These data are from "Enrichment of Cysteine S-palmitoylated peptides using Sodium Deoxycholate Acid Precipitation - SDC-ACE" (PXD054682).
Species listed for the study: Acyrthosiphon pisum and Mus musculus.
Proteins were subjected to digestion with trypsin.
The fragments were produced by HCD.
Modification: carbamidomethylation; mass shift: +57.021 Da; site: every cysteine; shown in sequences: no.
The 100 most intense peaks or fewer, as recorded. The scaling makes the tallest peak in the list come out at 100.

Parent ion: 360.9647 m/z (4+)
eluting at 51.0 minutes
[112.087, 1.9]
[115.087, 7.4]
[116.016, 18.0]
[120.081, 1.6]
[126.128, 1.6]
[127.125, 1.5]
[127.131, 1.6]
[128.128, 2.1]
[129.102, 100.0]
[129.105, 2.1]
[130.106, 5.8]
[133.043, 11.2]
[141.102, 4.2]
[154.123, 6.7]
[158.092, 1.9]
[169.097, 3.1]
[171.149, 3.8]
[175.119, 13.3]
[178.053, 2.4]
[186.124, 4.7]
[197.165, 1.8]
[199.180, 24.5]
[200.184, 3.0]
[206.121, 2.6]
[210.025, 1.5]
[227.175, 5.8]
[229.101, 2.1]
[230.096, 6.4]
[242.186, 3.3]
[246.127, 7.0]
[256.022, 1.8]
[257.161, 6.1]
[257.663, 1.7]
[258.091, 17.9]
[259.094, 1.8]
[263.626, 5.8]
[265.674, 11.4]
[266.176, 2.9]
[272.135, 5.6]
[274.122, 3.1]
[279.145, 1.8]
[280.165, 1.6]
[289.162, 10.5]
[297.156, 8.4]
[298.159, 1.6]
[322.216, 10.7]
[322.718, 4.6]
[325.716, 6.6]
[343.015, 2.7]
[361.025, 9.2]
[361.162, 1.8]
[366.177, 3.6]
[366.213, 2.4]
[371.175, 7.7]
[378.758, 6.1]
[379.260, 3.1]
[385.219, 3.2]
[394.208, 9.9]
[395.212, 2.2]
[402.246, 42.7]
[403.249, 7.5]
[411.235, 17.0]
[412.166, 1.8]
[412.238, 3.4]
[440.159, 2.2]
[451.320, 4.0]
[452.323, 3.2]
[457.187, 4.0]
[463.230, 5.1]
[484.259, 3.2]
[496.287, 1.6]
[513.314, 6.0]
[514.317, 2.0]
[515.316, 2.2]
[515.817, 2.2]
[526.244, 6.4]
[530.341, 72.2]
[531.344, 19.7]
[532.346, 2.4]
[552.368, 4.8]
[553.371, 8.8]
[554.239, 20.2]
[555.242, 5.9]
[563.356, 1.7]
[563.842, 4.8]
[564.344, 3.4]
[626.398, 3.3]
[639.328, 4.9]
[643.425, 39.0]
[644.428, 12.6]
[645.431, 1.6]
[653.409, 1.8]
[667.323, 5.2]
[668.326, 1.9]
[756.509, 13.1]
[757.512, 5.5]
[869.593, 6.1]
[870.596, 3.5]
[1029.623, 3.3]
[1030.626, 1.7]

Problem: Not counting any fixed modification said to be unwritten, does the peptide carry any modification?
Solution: Nope.

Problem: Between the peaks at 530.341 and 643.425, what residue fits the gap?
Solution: A difference of 113.084 is observed; it matches leucine or isoleucine (L/I), residue mass 113.084.

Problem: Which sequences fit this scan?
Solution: EGKPCIIIKLNR
P(correct): 0.99

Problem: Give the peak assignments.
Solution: immonium R-NH3 at 112.087; immonium C(cam) at 133.043; y1-NH3 at 158.092; y1 at 175.119; GK internal at 186.124; II-CO internal at 199.180; II-CO internal isotope at 200.184; II internal at 227.175; PC-CO internal at 230.096; IK internal at 242.186; CI-CO internal at 246.127; y4-NH3 2+ at 257.161; y4-NH3 2+ isotope at 257.663; PC internal at 258.091; PC internal isotope at 259.094; y4 2+ at 265.674; y4 2+ isotope at 266.176; y2-NH3 at 272.135; CI internal at 274.122; y2 at 289.162; b3-H2O at 297.156; b3-H2O isotope at 298.159; y5 2+ at 322.216; y5 2+ isotope at 322.718; PCI internal at 371.175; y6 2+ at 378.758; y6 2+ isotope at 379.260; y3-NH3 at 385.219; b4-H2O at 394.208; b4-H2O isotope at 395.212; y3 at 402.246; y3 isotope at 403.249; PCII internal at 484.259; y4-NH3 at 513.314; y4-NH3 isotope at 514.317; y8 2+ at 515.316; y8 2+ isotope at 515.817; y4 at 530.341; y4 isotope at 531.344; y4 2nd isotope at 532.346; b5-H2O at 554.239; b5-H2O isotope at 555.242; y9 2+ at 563.842; y9 2+ isotope at 564.344; y5-NH3 at 626.398; y5 at 643.425; y5 isotope at 644.428; y5 2nd isotope at 645.431; b6-H2O at 667.323; b6-H2O isotope at 668.326; y6 at 756.509; y6 isotope at 757.512; y7 at 869.593; y7 isotope at 870.596; y8 at 1029.623; y8 isotope at 1030.626

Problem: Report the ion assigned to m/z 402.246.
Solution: The signal at m/z 402.246 corresponds to y3, namely the last 3 residues (LNR), charge 1+.

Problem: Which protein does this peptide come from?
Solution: Sodium/potassium-transporting ATPase subunit beta-1 (Atp1b1, P14094, Mus musculus), residues 171 to 182.

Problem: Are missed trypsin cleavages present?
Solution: Cleavage was missed after K9, for a total of 1.

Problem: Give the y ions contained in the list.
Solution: y1, y2, y3, y4, y5, y6, y7, y8 and y9.